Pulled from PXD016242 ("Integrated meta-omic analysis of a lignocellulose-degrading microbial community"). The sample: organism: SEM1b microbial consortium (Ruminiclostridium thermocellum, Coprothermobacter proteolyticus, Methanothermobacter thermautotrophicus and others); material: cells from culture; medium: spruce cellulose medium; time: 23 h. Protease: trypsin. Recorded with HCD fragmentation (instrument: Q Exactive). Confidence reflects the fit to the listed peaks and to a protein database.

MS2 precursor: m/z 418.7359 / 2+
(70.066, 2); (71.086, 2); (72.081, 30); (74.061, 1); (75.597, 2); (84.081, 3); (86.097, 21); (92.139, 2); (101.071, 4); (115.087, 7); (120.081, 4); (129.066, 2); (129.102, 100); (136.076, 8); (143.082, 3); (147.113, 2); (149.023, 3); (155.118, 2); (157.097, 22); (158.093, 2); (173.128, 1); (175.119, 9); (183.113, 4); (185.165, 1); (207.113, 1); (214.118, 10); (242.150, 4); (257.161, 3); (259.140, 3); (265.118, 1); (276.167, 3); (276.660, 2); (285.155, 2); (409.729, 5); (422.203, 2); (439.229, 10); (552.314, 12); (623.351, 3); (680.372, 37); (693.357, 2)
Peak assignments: 175.119 [y1] | 276.167 [y2] | 439.229 [y3] | 552.314 [y4] | 276.660 [y4^2] | 623.351 [y5] | 680.372 [y6] | 157.097 [b2] | 214.118 [b3] | 285.155 [b4] | 158.093 [y1-NH3] | 259.140 [y2-NH3] | 422.203 [y3-NH3] | 129.102 [a2] | 257.161 [a4] | 409.729 [precursor-H2O^2] | 101.071 [int GA-CO] | 129.066 [int GA] | 242.150 [int GAL] | 265.118 [int YT] | 72.081 [immonium V] | 74.061 [immonium T] | 86.097 [immonium L/I] | 136.076 [immonium Y]
Proposed peptides: {"GVGALYTR": 0.99}
PTMs: none
Chemical formula: C37H61N11O11
Monoisotopic mass: 835.4552 Da
Precursor mass error: +2.4 ppm
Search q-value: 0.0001
Source protein: cysteine desulfurase (Cthe_1064, A3DEB7)
Organism: Acetivibrio thermocellus
Observed mass: 835.457 Da
Stretches of unproven order: G1-V2